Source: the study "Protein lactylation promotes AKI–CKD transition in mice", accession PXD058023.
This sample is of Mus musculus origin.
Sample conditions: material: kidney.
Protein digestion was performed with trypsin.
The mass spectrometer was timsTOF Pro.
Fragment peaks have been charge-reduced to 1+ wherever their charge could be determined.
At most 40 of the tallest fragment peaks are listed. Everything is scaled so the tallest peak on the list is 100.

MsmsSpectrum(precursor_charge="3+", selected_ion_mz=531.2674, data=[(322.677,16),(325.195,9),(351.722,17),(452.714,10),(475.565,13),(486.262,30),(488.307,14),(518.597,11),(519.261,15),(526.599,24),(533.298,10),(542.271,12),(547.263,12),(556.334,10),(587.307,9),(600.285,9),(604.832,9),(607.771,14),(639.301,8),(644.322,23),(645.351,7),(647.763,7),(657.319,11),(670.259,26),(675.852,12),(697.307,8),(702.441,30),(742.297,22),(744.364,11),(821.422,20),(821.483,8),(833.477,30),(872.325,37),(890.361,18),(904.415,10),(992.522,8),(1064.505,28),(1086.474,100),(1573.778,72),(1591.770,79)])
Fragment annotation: 351.722 y5^2+, 488.307 y4, 556.334 int(K[hydroxyisobutyryl]ILD), 600.285 b10-H2O^2+, 657.319 b11-NH3^2+, 670.259 b6-H2O, 702.441 y5, 833.477 y6, 872.325 b8-H2O, 1086.474 b9-H2O, 1591.770 precursor
Possible sequences:
* ESGNHYAMK[hydroxyisobutyryl]ILDK: 40%
Observed mass: 1590.780 Da